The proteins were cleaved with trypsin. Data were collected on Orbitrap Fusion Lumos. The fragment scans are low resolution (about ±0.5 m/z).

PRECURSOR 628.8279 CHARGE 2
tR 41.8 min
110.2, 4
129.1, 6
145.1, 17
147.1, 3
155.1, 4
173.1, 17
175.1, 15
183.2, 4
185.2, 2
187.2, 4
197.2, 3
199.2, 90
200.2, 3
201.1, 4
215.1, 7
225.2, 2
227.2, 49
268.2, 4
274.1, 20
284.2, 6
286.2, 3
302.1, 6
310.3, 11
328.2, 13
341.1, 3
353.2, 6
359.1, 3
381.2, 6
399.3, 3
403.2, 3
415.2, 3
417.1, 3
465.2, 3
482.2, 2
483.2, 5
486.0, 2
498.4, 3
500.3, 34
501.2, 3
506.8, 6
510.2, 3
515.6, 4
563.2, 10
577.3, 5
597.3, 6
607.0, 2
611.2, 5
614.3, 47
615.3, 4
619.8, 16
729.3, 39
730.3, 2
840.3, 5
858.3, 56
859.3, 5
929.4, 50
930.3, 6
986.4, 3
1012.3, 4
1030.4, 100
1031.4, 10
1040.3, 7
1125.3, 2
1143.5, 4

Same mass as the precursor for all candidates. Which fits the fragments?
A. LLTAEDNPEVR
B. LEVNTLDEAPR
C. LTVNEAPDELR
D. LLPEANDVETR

Answer: A, LLTAEDNPEVR. Ion types: b and y; matched: 15 for A, 2 for B, 6 for C and 6 for D.

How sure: very high
Matched peaks:
175.1: y1
274.1: y2
403.2: y3
500.3: y4
614.3: y5
729.3: y6
858.3: y7
929.4: y8
465.2: y8 2+
1030.4: y9
1143.5: y10
227.2: b2
328.2: b3
399.3: b4
482.2: y4-H2O
483.2: y4-NH3
597.3: y5-NH3
840.3: y7-H2O
563.2: y10-H2O 2+
310.3: b3-H2O
381.2: b4-H2O
510.2: b5-H2O
199.2: a2
619.8: precursor-H2O 2+
501.2: y4 13C
730.3: y6 13C
859.3: y7 13C
930.3: y8 13C
1031.4: y9 13C